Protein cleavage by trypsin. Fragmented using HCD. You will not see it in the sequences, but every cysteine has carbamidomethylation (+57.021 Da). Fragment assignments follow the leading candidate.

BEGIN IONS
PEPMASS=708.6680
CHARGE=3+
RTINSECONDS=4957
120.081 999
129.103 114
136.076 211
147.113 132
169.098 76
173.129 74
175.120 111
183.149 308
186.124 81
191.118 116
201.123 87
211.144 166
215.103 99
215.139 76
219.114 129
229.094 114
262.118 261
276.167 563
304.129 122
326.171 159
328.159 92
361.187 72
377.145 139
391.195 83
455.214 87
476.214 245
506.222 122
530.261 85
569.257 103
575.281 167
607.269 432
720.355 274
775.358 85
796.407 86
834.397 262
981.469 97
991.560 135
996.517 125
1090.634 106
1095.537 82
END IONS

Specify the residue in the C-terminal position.
R, arginine.

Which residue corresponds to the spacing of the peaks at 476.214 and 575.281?
That is a gap of 99.067, so it matches valine (V) (residue mass 99.068).

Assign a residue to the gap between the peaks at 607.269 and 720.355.
The gap equals 113.086 and corresponds to leucine or isoleucine (L/I), which has a residue mass of 113.084.

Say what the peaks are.
120.081 -> imm F | 175.120 -> y1 | 183.149 -> int(PL-CO) | 211.144 -> int(PL) | 215.103 -> b2 | 215.139 -> int(IT) | 262.118 -> int(FN) | 276.167 -> y2 | 326.171 -> int(PLD) | 361.187 -> int(FNV) | 377.145 -> int(DFN) | 391.195 -> y3 | 455.214 -> int(PLDE) | 476.214 -> b4 | 506.222 -> y4 | 569.257 -> int(PLDEN) | 575.281 -> b5 | 607.269 -> y5 | 720.355 -> y6 | 775.358 -> y13++ | 834.397 -> y7 | 981.469 -> y8

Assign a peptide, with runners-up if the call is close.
{"VDFNVPLDENFNITDDTR": "99%"}

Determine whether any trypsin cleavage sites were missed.
None present.